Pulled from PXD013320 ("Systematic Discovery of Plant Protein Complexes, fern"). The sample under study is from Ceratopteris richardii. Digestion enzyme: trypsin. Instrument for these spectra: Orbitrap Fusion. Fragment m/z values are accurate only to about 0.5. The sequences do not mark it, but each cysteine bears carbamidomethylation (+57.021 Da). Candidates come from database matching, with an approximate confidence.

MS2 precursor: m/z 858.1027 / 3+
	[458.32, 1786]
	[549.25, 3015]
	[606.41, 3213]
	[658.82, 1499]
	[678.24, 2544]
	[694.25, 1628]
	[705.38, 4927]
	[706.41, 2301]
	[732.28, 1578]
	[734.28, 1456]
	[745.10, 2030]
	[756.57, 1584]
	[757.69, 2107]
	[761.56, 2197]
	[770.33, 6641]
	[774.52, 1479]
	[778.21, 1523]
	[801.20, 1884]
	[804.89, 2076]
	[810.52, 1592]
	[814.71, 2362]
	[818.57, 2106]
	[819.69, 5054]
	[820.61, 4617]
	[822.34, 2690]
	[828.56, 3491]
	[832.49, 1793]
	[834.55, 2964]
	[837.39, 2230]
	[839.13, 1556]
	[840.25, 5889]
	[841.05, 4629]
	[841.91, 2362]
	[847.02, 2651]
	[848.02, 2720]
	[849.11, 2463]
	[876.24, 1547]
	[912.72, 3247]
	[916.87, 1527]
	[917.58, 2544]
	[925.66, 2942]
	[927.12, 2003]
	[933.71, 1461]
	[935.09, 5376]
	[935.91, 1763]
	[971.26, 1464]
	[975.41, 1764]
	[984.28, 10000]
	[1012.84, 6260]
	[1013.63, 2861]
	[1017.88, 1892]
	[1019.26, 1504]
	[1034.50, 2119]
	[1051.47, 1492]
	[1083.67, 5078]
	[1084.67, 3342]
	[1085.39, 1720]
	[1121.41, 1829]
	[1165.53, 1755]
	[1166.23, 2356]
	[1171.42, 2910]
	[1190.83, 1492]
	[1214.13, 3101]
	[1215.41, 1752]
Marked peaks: y5 549.25, y6 +G 606.41, y7 +V 705.38, y8 +E 834.55, y10 +VT 1034.50, y21(2+) 1083.67, b15(2+) 770.33, b16(2+) +V 819.69, b19(2+) +TEV 984.28, b20(2+) +G 1012.84, b7-18 732.28, b18-18(2+) 925.66, y7+i 706.41
Ranking:
- GSVYPM[Oxidation]VPGHEIVGVVTEVGSEVSK [highly likely]
Modifications: oxidation on M6; Chemical formula: C113H182N28O38S; Calculated monoisotopic mass: 2571.2891 Da; Precursor error: -1.1 ppm; Matched intensity: 32%; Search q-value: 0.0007; Protein: Enoyl reductase (ER) domain-containing protein (KP509_21G021600, A0A8T2S9B9); Species: Ceratopteris richardii; Precursor neutral mass: 2571.286 Da